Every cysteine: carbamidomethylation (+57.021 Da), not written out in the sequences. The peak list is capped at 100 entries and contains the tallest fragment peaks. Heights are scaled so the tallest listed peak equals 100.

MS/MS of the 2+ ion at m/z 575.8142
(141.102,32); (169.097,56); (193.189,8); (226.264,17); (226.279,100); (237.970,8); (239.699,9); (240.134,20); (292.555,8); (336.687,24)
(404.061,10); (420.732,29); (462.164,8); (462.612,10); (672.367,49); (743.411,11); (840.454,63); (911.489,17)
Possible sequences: {"AAPAPAPASAAAGK": "90%"}
Precursor mass error: -0.3 ppm
Bond coverage: 4 of 13
Source protein: DnaJ-like protein (CHLRE_05g240650v5, A0A2K3DT64)
Position in protein: 449-462
Protein's organism: Chlamydomonas reinhardtii
Neutral mass: 1149.614 Da
Stretches of unproven order: A1-P3, P7-K14
Assignments: 672.367 -> y8, 336.687 -> y8++, 743.411 -> y9 +A, 840.454 -> y10 +P, 420.732 -> y10++, 911.489 -> y11 +A, 240.134 -> b3 +AAP, 141.102 -> internal-AP-CO, 169.097 -> internal-AP

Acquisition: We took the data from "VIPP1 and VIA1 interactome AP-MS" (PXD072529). Species in the dataset: Synechocystis sp. PCC 6803 and Chlamydomonas reinhardtii. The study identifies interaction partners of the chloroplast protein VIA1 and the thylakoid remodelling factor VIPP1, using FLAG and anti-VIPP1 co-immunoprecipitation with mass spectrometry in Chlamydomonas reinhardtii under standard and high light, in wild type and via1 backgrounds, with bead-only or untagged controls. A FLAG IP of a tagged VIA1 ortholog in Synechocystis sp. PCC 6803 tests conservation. Sample details: extract: co-immunoprecipitation eluate, in-gel trypsin digest. The protease here was trypsin. Note that fragmentation was by HCD.